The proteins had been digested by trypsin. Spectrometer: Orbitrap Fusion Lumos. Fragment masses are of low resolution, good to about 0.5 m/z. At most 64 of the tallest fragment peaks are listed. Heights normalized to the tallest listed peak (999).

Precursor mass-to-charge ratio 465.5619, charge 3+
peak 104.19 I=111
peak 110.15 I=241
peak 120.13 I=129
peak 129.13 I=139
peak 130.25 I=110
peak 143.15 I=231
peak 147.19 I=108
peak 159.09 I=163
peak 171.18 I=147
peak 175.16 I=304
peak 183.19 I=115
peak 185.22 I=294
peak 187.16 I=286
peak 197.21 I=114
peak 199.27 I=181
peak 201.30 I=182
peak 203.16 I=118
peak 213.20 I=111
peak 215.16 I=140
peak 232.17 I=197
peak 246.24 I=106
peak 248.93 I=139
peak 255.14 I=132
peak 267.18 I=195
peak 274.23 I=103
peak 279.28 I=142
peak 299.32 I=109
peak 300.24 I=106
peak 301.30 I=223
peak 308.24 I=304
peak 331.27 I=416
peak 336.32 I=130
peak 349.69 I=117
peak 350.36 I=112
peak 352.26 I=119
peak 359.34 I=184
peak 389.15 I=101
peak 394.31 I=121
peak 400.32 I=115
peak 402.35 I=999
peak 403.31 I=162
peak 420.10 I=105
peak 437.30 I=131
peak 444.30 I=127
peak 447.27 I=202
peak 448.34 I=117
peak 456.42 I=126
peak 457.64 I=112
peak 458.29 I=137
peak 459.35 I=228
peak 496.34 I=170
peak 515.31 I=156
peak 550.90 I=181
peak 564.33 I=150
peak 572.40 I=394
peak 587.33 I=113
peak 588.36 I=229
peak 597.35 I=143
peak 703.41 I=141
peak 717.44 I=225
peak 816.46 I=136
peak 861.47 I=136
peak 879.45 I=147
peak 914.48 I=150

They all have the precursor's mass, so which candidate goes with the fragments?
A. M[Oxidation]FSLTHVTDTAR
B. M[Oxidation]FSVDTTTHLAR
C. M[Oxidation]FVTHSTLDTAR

Option B, M[Oxidation]FSVDTTTHLAR. b and y ions matched in the spectrum: 5 for A, 12 for B and 4 for C.

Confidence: secure
Peak annotations:
110.15	imm. H
120.13	imm. F
175.16	y1
246.24	y2
248.93	y4^2
359.34	y3
496.34	y4
550.90	y10^2
597.35	y5
914.48	y8